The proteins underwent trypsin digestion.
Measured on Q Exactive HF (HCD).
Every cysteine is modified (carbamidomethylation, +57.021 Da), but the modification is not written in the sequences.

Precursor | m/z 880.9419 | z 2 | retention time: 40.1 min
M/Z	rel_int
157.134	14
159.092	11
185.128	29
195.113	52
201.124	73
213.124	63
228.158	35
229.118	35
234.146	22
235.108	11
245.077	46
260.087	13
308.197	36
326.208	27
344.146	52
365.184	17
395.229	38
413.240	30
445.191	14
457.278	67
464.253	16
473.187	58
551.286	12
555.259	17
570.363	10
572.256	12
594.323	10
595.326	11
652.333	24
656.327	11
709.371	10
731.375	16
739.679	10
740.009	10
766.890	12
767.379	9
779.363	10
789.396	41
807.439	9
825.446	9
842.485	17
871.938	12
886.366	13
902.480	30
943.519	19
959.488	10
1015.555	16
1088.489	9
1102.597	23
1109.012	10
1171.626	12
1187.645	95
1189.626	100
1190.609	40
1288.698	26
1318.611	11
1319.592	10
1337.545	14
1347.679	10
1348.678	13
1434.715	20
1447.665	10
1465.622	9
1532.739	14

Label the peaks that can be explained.
y2 +SK = 234.146; y3 +M = 365.184; y4 +V = 464.253; y5 +S = 551.286; y6 +T = 652.333; y7 +H = 789.396; y8 +L = 902.480; y9 +L = 1015.555; y10 +S = 1102.597; y11 +S = 1189.626; y11 2+ = 595.326; y12 +V = 1288.698; y13 2+ +E = 709.371; y14 +D = 1532.739; y14 2+ = 766.890; b2 +DI = 229.118; b3 +D = 344.146; b4 +E = 473.187; b5 +V = 572.256; y11-H2O = 1171.626; a2 = 201.124; a4 = 445.191; parent-H2O 2+ = 871.938; internal DE = 245.077

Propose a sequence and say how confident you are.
{"DIDEVSSLLHTSVMSK": "confident"}

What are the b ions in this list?
b2, b3, b4 and b5.

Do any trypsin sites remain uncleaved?
No.

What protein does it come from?
T-complex protein 1 subunit theta (CCT8, A0A9L0T8Z9), residues 156 to 171.

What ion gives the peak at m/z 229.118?
Ion b2 is the peak at m/z 229.118: the first 2 residues (DI), charge 1+.